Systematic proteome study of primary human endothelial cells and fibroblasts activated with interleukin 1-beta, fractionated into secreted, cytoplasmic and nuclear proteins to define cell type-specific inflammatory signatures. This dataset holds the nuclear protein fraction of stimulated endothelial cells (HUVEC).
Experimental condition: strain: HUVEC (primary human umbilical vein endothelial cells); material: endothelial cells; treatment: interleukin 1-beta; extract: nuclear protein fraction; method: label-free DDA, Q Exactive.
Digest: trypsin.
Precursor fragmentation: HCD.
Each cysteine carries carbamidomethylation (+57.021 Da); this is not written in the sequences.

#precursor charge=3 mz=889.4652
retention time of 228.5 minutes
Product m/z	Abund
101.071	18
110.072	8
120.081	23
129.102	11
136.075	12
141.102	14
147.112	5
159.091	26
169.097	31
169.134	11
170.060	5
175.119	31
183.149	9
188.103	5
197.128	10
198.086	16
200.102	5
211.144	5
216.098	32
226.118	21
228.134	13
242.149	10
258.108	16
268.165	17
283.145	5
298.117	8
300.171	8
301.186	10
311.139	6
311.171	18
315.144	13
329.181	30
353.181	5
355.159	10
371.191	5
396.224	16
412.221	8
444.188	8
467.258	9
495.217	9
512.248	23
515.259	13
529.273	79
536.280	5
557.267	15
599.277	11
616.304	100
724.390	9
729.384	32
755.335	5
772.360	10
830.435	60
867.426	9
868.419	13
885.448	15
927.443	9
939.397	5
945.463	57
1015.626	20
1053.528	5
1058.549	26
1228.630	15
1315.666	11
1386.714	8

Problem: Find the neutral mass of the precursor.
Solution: It comes to 2665.374 Da, via (m/z − 1.00728) × 3.

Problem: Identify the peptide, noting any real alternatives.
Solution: NTLWQELPAVQASGLLDTLSPQER
Certainty: 0.99

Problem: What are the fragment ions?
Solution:
y5 616.304
y4 529.273
y7 830.435
y8 945.463
y6 729.384
b2 216.098
y1 175.119
int(PA) 169.097
b3 329.181
y9 1058.549
imm W 159.091
y4-NH3 512.248
int(PQ) 226.118
imm Q 101.071
b3-H2O 311.171
int(PAV) 268.165
int(QE) 258.108
int(PAVQ) 396.224
b2-H2O 198.086
int(LWQE) 557.267
b7 885.448
int(PA-CO) 141.102
b4 515.259
b7-NH3 868.419
int(VQ) 228.134
int(WQ) 315.144
y5-NH3 599.277
y12 1315.666
int(PQE) 355.159
a3 301.186
b6 772.360
b7-H2O 867.426
y8-H2O 927.443
int(PAVQA) 467.258
int(LP-CO) 183.149
int(LW) 300.171
y13 1386.714
int(WQE) 444.188
int(QEL) 371.191
b9 1053.528
int(QA) 200.102
int(QEL-H2O) 353.181
int(LP) 211.144
a2 188.103
b6-NH3 755.335

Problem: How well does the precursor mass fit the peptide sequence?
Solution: Error in ppm: +1.0 (calculated m/z 889.4643).